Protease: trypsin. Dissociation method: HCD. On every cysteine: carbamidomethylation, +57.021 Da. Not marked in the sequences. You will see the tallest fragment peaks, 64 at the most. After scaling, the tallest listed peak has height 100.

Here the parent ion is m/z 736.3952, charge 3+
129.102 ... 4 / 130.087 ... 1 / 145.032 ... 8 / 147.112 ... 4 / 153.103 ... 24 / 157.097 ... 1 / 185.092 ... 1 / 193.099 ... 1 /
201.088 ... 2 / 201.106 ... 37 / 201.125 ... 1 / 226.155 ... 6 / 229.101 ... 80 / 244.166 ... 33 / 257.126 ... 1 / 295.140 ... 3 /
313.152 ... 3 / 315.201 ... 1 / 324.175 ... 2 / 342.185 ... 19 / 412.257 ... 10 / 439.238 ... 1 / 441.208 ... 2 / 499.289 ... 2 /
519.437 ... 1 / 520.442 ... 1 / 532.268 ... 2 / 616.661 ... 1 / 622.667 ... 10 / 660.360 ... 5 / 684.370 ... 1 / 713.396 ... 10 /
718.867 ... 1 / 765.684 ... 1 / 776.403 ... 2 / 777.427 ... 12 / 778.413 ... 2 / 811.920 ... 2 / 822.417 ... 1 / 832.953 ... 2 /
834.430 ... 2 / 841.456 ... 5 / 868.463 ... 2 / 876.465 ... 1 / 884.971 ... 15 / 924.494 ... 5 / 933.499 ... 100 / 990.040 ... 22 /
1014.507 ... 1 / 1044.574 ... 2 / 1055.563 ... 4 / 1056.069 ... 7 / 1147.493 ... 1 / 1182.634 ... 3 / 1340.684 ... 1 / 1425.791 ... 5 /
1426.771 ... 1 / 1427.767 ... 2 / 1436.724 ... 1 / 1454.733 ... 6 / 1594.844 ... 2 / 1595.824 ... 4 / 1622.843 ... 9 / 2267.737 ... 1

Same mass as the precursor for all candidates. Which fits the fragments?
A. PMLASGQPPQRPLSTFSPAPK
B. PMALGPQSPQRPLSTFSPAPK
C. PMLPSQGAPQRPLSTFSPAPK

PMLPSQGAPQRPLSTFSPAPK, labeled C. How many b and y ions does each candidate match? 14 for A, 12 for B and 18 for C.

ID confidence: firm, 99%
Annotation: y1-18 = 129.102; y1-17 = 130.087; y1 = 147.112; int PS-28 = 157.097; int PS = 185.092; a2 = 201.106; int LS = 201.125; y2-18 = 226.155; b2 = 229.101; y2 = 244.166; int QGA = 257.126; int PSQ-18 = 295.140; int PSQ = 313.152; y3 = 315.201; b3-18 = 324.175; b3 = 342.185; y4 = 412.257; b4 = 439.238; int PSQGA = 441.208; y5 = 499.289; y18(3+) = 622.667; y19(3+) = 660.360; y13(2+) = 713.396; y15(2+) = 777.427; y8 = 834.430; y16(2+) = 841.456; y17-17(2+) = 876.465; y17(2+) = 884.971; y18-18(2+) = 924.494; y18(2+) = 933.499; y19(2+) = 990.040; y10 = 1044.574; y20(2+) = 1055.563; y20(2+)+i = 1056.069; y13 = 1425.791